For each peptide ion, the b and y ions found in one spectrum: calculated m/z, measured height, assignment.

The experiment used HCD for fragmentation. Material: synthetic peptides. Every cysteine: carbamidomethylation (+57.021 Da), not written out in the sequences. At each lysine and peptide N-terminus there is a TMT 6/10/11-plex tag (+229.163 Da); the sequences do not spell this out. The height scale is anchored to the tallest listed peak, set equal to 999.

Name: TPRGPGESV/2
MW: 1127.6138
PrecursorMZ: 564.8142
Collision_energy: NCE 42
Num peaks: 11
118.086 324 y1
205.118 607 y2
321.200 122 b4++
331.218 999 b1
398.237 95 b6++
462.759 567 b7++
488.235 243 y5
506.275 310 b8++
545.257 216 y6
584.372 108 b3
798.410 810 y8

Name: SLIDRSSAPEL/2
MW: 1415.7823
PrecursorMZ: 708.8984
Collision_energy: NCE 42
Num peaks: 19
132.102 60 y1
261.145 130 y2
317.202 639 b1
358.197 999 y3
407.753 350 b5++
429.234 90 y4
430.286 679 b2
451.269 130 b6++
494.785 280 b7++
530.303 190 b8++
543.370 709 b3
578.830 110 b9++
643.351 320 b10++
658.397 789 b4
759.400 579 y7
874.427 160 y8
987.511 150 y9
1059.600 70 b8
1100.595 150 y10

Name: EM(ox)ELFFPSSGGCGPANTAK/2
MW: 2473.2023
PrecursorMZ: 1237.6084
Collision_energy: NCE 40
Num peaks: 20
359.213 884 b1
376.276 999 y1
447.313 590 y2
506.248 115 b2
548.361 442 y3
635.291 442 b3
662.403 410 y4
733.441 65 y5
748.375 393 b4
830.493 410 y6
887.515 344 y7
895.443 295 b5
1042.512 131 b6
1047.545 98 y8
1104.567 98 y9
1161.588 164 y10
1248.620 115 y11
1335.652 82 y12
1432.705 295 y13
1579.774 65 y14